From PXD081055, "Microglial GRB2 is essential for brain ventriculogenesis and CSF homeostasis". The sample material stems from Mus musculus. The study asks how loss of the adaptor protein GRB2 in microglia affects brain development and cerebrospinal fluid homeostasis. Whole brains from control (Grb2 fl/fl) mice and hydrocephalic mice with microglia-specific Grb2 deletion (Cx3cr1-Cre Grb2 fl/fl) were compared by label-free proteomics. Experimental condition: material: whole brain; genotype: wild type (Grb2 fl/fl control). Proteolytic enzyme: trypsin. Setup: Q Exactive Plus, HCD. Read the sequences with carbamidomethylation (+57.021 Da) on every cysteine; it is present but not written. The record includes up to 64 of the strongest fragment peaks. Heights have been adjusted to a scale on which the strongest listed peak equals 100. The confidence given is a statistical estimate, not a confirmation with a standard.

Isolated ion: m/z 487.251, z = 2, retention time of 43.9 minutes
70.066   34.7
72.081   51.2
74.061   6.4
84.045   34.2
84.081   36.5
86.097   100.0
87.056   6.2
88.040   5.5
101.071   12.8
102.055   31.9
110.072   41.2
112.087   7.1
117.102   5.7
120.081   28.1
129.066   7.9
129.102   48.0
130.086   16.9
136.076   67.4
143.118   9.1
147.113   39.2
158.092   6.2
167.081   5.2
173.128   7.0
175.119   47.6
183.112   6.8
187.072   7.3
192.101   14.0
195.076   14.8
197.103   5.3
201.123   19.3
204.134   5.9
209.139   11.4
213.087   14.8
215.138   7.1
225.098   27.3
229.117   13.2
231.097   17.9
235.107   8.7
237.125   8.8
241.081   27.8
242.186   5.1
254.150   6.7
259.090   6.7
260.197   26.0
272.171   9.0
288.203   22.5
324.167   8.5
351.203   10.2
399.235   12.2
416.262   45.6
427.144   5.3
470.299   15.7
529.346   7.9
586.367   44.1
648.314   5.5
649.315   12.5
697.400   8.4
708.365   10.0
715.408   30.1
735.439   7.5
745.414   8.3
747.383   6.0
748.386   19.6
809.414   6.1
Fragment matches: {"175.119": "y1", "288.203": "y2", "416.262": "y3", "529.346": "y4", "586.367": "y5", "715.408": "y6", "259.090": "b2", "158.092": "y1-17", "399.235": "y3-17", "697.400": "y6-18", "241.081": "b2-18", "427.144": "b4-18", "102.055": "a1", "231.097": "a2", "84.045": "imm. E-18", "86.097": "imm. L/I", "101.071": "imm. Q", "112.087": "imm. R-17"}
What it could be: {"EEEGIQLR": "65%", "EEEGLQLR": "35%"}
These differ only by I and L, which have the same mass.